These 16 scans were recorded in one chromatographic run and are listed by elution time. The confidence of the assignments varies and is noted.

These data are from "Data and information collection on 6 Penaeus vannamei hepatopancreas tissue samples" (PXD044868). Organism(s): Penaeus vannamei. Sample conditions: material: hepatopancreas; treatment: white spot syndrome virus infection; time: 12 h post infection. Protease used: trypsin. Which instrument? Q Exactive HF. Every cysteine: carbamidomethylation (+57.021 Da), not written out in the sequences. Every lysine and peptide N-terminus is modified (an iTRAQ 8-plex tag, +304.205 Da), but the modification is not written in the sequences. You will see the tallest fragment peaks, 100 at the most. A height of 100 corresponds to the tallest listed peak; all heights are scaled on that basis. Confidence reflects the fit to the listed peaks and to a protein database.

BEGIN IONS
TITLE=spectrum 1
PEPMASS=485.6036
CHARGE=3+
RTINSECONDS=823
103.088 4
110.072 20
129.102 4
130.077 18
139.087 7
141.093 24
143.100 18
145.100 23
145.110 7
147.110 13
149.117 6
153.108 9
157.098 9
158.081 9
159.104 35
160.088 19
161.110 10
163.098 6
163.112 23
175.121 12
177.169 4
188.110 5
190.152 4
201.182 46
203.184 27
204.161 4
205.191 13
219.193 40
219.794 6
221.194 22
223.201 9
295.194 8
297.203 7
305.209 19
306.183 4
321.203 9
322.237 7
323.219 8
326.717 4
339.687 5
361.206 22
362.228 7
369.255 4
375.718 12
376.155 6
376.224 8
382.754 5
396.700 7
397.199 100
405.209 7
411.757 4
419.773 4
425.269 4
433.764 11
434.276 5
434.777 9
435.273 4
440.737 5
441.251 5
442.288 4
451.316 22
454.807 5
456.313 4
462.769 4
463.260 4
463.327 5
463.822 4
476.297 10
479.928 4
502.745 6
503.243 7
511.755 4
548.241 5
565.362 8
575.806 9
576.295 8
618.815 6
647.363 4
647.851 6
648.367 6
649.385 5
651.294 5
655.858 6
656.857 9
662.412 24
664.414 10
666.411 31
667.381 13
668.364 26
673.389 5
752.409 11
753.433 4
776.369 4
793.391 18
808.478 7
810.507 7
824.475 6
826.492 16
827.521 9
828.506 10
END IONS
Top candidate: RGCDPNK (speculative)
Ion assignments:
451.316,y1
565.362,y2
662.412,y3
339.687,b3^2+
793.391,b4
397.199,b4^2+
502.745,b6^2+
776.369,b4-NH3
479.928,precursor-NH3^3+
305.209,cleaved tag
503.243,b6^2+ isotope

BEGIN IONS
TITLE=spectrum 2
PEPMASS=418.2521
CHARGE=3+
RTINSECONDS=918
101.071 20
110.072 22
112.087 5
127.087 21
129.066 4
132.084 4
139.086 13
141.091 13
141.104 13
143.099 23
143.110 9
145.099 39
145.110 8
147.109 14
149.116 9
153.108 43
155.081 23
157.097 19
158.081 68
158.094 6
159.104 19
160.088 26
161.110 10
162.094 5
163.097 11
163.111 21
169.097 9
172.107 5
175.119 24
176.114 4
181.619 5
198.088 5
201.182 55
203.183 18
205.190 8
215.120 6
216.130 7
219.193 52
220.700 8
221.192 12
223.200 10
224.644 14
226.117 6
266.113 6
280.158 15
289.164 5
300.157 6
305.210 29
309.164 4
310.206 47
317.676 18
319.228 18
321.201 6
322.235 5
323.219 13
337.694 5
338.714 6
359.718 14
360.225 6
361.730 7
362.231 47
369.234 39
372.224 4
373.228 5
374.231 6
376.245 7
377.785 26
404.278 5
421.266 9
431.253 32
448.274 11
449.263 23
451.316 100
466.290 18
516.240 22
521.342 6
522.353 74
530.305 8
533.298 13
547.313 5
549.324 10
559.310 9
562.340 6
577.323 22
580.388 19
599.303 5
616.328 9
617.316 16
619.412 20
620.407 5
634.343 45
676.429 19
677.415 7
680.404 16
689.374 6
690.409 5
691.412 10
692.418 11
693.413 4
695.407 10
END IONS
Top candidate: SQGPGAK (speculative) / SQGGPAK (speculative)
Two adjacent residues could be the other way round.
Ion assignments for the first candidate:
451.316,y1
522.353,y2
676.429,y4
338.714,y4^2+
431.253,y6^2+
577.323,b3
562.340,y3-NH3
559.310,b3-H2O
549.324,a3
101.071,Q immonium
305.210,cleaved tag

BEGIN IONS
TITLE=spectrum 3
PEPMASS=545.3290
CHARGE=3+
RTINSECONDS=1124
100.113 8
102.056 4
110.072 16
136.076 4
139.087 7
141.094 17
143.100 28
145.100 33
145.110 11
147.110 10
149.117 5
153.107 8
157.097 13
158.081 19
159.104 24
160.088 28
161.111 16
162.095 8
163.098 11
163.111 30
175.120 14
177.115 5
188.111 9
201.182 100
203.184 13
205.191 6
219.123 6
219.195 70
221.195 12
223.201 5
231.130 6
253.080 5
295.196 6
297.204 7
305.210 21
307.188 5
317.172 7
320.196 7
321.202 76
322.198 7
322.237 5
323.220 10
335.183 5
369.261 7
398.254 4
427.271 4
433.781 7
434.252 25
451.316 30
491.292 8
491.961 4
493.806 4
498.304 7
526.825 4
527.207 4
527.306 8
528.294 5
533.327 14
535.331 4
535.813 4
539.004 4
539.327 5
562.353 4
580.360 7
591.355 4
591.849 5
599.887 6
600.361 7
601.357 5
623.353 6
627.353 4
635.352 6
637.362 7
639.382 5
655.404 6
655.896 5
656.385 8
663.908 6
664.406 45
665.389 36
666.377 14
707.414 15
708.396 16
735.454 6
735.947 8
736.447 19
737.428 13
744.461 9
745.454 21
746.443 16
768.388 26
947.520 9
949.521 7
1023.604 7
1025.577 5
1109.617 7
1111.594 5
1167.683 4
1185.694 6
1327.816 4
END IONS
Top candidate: unassigned

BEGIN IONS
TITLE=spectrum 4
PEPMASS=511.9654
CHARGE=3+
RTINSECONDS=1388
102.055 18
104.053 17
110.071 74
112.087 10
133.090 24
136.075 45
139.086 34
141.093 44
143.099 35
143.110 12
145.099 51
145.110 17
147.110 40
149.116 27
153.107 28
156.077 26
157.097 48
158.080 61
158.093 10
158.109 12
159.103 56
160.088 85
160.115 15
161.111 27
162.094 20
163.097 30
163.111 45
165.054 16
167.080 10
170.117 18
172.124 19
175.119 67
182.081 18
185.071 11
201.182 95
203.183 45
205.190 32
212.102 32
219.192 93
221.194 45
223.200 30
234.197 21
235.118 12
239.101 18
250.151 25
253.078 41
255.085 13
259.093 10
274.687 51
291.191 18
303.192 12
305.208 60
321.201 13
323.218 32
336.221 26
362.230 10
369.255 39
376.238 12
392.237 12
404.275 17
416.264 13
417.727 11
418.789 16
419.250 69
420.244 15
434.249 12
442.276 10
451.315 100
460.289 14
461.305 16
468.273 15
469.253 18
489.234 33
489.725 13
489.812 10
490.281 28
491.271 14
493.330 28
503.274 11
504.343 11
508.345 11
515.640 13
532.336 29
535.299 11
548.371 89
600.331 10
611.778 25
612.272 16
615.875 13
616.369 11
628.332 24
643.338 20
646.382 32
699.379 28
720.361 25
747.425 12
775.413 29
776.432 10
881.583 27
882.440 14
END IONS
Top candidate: NLNEPNPK (tentative)
Ion assignments:
451.315,y1
548.371,y2
274.687,y2^2+
419.250,b1
532.336,b2
646.382,b3
775.413,b4
504.343,a2
747.425,a4
102.055,E immonium

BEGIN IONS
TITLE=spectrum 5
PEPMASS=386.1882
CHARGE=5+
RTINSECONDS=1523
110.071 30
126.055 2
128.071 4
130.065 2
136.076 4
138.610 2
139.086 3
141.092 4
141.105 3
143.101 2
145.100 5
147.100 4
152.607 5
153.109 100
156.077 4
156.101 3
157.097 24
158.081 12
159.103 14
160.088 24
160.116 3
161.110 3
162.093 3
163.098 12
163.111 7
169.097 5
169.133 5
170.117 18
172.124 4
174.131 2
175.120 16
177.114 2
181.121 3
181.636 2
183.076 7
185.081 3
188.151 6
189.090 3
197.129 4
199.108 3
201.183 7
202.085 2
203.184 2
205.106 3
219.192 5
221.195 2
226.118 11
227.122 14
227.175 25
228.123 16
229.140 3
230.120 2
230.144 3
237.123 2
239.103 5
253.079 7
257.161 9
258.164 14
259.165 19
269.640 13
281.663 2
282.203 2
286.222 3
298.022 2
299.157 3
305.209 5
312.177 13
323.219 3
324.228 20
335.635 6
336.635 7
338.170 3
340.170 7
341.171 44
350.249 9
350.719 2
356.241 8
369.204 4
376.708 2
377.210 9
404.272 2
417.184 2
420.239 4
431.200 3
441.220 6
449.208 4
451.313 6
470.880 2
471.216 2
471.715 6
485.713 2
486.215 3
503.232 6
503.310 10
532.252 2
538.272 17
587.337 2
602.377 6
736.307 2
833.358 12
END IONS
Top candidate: DPYRDWDHPEHR (fair)
Ion assignments:
175.120,y1
312.177,y2
441.220,y3
538.272,y4
269.640,y4^2+
338.170,y5^2+
470.880,y10^3+
503.232,y11^3+
420.239,b1
110.071,H immonium
136.076,Y immonium
471.216,y10^3+ isotope

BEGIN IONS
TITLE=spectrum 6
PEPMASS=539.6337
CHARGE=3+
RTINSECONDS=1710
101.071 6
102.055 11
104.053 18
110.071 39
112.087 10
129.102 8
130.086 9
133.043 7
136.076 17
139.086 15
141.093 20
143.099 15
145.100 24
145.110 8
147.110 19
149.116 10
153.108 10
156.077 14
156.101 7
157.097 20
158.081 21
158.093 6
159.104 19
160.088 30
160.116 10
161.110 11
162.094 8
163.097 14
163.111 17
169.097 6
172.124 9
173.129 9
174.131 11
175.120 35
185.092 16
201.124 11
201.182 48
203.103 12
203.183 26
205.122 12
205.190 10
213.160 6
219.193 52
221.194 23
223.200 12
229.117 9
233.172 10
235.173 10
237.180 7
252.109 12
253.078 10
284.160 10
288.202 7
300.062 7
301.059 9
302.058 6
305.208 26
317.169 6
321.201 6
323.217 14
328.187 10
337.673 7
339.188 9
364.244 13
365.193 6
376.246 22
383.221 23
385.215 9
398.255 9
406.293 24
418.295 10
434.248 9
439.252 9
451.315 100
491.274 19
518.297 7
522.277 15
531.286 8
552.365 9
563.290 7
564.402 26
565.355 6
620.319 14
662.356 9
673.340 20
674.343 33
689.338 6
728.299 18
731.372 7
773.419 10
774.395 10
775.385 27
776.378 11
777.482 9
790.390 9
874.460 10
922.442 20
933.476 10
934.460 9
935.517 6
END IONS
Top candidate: ADESTNMLK (fair)
Ion assignments:
451.315,y1
564.402,y2
376.246,b1
491.274,b2
620.319,b3
922.442,b6
689.338,b4-H2O
790.390,b5-H2O
102.055,E immonium
104.053,M immonium

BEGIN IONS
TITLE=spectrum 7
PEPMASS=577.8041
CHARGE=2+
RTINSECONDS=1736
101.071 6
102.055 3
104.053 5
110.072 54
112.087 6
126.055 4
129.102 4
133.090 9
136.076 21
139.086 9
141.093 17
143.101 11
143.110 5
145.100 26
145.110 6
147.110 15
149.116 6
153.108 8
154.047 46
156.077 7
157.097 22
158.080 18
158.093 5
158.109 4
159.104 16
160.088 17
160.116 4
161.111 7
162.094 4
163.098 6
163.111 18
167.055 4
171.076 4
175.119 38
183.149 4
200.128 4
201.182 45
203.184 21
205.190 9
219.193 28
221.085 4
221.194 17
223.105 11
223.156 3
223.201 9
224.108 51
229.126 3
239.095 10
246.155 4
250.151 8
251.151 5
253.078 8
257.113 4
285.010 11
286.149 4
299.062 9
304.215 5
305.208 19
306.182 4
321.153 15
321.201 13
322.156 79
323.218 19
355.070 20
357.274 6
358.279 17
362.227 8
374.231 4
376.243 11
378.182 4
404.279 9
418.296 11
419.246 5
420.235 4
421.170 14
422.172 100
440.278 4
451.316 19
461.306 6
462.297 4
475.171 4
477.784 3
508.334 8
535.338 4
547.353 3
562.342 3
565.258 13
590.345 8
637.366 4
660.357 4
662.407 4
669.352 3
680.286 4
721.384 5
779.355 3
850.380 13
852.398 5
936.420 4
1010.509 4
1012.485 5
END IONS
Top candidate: AVDMMQR (good)
Calculated mass: 1153.5891 Da
Precursor mass error: +4.0 ppm
Species: Penaeus vannamei
Ion assignments:
175.119,y1
565.258,y4
680.286,y5
779.355,y6
590.345,b3
721.384,b4
158.093,y1-NH3
286.149,y2-NH3
101.071,Q immonium
104.053,M immonium
112.087,R-NH3 immonium

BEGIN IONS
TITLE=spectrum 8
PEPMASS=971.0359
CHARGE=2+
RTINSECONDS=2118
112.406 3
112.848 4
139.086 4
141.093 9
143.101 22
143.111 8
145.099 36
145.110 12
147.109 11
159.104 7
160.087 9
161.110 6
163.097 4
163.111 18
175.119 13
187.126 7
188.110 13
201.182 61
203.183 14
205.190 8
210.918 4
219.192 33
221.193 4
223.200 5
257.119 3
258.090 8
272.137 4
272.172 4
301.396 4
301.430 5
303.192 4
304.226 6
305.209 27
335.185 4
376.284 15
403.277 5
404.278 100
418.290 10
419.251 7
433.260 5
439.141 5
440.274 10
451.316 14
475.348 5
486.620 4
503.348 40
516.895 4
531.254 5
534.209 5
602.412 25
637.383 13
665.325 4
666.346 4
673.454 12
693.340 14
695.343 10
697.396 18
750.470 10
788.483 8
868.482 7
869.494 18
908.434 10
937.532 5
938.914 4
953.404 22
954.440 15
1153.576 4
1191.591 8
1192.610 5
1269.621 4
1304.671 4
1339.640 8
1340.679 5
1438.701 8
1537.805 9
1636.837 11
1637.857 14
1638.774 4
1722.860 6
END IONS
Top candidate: VVVADCNELKGE (fair)
Ion assignments:
637.383,y3
750.470,y4
1153.576,y7
1339.640,y9
1438.701,y10
1537.805,y11
404.278,b1
503.348,b2
602.412,b3
673.454,b4
788.483,b5
1191.591,b8
1304.671,b9
376.284,a1
475.348,a2
305.209,cleaved tag

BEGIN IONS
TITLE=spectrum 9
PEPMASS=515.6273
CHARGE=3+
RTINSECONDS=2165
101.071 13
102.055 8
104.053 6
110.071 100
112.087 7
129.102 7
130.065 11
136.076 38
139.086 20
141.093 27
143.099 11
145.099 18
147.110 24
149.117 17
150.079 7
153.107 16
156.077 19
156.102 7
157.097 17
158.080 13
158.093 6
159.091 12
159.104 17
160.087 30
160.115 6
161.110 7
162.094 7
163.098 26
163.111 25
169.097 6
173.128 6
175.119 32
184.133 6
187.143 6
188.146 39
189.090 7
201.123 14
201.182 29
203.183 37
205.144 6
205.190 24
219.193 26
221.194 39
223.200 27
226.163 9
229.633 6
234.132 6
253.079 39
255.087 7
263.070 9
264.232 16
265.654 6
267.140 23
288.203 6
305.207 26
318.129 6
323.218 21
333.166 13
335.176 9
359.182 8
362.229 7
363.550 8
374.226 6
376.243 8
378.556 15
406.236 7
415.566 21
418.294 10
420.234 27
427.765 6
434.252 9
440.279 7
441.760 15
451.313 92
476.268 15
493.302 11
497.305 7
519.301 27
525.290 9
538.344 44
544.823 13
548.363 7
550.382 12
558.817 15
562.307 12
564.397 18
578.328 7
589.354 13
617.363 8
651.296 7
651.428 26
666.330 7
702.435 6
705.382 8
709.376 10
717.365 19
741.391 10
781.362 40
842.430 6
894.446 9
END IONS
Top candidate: DVM(ox)DIISK (good)
Calculated mass: 1543.8741 Da
Precursor mass error: -9.1 ppm
Species: Penaeus vannamei
Ion assignments:
451.313,y1
226.163,y1^2+
538.344,y2
651.428,y3
420.234,b1
519.301,b2
666.330,b3
781.362,b4
894.446,b5
717.365,b4-CH4SO
104.053,M immonium
305.207,cleaved tag

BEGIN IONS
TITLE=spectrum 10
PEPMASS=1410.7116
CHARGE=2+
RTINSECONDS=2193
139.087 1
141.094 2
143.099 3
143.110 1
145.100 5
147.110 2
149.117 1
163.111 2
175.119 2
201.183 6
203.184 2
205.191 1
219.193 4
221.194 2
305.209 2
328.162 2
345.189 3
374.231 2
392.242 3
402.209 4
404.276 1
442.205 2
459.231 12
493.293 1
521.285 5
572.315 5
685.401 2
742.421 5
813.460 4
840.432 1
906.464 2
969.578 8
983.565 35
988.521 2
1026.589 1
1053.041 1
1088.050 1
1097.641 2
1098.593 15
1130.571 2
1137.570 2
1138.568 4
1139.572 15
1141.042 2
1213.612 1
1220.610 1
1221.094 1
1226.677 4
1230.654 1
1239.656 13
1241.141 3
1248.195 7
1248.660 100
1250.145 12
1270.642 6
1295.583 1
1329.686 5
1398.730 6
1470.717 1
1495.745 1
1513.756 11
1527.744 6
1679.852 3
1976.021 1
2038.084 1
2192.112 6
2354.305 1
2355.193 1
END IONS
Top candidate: no reliable match

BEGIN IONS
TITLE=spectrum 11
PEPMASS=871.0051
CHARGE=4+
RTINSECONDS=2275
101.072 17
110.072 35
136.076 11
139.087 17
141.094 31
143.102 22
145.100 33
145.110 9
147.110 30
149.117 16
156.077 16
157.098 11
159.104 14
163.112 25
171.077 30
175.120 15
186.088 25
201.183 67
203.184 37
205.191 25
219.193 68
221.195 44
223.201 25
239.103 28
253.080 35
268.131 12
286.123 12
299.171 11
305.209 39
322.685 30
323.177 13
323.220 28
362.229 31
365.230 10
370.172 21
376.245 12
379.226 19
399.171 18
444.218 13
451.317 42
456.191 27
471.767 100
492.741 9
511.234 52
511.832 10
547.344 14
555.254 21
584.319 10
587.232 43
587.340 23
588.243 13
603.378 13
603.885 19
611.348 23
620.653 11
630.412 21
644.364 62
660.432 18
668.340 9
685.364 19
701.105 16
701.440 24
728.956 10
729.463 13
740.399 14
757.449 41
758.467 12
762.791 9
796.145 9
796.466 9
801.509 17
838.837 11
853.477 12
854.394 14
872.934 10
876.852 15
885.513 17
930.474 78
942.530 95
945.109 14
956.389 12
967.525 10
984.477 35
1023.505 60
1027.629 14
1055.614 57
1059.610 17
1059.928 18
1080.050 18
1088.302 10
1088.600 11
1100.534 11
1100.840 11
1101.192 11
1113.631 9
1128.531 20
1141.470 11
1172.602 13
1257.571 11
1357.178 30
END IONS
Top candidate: GKVEALLHKPDGQVENLECK (good)
Calculated mass: 3479.9845 Da
Precursor mass error: +1.9 ppm
Species: Penaeus vannamei
Ion assignments:
451.317,y1
611.348,y2
740.399,y3
853.477,y4
967.525,y5
362.229,b1
511.832,b4^2+
547.344,b5^2+
603.885,b6^2+
660.432,b7^2+
728.956,b8^2+
945.109,b9^2+
630.412,b9^3+
701.105,b11^3+
762.791,b13^3+
838.837,b15^3+
876.852,b16^3+
101.072,Q immonium
110.072,H immonium
701.440,b11^3+ isotope
729.463,b8^2+ isotope

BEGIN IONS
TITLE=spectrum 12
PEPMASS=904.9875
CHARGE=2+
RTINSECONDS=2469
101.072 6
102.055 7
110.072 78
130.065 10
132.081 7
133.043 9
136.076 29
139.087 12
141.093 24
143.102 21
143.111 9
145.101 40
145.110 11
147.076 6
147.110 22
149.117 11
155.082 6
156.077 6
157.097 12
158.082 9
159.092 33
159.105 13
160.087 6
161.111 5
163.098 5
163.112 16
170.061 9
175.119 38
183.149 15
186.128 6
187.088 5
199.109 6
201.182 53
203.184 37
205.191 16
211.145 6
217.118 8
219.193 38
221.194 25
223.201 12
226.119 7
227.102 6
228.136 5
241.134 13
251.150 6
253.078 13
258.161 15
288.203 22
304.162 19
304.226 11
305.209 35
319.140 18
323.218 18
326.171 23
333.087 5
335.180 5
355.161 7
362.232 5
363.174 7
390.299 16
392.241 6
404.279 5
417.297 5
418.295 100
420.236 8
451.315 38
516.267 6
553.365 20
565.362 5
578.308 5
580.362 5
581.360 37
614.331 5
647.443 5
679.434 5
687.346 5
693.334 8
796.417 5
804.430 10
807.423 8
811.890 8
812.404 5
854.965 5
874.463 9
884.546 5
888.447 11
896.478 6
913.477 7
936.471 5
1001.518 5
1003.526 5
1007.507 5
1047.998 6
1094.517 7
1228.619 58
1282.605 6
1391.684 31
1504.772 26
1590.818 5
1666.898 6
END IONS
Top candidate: LYPQETLNIEER (tentative)
Ion assignments:
175.119,y1
304.162,y2
874.463,y7
1228.619,y10
1391.684,y11
418.295,b1
581.360,b2
687.346,y11-H2O^2+
390.299,a1
553.365,a2
896.478,precursor-NH3^2+
355.161,PQE internal
101.072,Q immonium
102.055,E immonium
136.076,Y immonium

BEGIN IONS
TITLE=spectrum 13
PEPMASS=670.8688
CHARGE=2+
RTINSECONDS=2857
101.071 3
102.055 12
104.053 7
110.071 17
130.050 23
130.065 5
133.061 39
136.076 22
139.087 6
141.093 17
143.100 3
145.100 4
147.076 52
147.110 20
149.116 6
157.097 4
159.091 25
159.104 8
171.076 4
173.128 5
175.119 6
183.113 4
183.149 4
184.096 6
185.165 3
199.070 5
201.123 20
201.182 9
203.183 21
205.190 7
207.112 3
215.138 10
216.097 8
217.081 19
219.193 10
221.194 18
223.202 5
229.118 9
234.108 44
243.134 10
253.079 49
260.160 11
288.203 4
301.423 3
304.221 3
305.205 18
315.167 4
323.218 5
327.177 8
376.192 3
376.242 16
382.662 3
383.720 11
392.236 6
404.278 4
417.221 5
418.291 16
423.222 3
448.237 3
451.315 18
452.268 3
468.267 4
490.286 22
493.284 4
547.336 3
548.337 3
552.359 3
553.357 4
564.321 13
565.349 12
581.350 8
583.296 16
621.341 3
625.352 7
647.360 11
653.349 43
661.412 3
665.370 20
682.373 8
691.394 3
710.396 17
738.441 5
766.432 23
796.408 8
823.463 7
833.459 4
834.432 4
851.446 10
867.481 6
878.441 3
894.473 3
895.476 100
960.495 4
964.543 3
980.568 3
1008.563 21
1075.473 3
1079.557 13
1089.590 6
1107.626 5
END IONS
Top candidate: no confident match

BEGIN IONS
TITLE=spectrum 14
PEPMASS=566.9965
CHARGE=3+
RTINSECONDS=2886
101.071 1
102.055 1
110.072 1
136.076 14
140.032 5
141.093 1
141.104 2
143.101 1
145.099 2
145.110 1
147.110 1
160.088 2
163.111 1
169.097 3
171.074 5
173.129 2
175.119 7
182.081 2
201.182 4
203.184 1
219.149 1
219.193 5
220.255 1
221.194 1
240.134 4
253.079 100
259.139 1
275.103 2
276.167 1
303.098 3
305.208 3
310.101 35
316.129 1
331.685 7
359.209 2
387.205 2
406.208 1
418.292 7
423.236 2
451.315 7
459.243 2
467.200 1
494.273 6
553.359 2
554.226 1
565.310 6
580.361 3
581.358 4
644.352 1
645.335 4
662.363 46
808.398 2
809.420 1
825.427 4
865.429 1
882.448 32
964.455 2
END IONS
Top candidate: no peptide assigned

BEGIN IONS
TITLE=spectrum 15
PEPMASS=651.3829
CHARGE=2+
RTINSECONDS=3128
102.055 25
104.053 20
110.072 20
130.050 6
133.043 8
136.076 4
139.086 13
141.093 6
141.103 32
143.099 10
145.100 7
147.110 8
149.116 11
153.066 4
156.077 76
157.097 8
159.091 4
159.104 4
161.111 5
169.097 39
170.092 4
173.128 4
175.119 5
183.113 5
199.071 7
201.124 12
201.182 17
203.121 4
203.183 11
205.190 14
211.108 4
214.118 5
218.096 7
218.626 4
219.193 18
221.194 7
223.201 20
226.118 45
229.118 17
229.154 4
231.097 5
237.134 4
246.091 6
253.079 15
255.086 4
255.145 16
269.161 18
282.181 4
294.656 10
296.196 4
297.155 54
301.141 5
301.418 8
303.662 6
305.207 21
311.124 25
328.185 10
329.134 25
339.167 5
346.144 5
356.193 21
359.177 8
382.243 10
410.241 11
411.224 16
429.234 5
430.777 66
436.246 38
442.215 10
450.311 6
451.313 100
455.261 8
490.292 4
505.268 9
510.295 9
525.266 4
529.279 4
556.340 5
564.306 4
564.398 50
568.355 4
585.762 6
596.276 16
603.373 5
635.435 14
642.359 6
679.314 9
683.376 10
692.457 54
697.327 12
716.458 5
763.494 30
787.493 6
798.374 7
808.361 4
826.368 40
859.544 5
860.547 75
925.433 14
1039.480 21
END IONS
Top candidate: none found

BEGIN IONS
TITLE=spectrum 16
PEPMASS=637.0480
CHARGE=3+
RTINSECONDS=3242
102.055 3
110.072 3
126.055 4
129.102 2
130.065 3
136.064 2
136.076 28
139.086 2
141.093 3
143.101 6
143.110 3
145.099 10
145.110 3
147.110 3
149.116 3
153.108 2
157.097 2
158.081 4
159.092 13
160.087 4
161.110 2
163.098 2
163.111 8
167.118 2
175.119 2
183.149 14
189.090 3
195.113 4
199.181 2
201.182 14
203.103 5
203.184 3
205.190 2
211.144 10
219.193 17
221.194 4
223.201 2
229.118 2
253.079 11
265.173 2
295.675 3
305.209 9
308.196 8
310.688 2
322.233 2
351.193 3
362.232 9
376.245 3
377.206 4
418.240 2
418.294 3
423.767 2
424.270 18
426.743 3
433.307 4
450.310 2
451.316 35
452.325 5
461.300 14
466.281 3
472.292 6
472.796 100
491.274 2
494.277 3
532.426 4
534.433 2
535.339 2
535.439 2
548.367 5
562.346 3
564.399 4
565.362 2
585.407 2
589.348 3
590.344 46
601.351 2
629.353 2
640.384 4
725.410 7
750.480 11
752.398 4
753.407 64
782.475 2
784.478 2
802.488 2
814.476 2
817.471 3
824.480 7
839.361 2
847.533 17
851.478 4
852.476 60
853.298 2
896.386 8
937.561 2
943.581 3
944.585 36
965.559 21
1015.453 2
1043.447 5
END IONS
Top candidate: ADVLNLQTWIK (tentative)
Ion assignments:
451.316,y1
564.399,y2
750.480,y3
376.245,b1
491.274,b2
590.344,b3
817.471,b5
433.307,y1-H2O
562.346,a3
159.092,W immonium
305.209,cleaved tag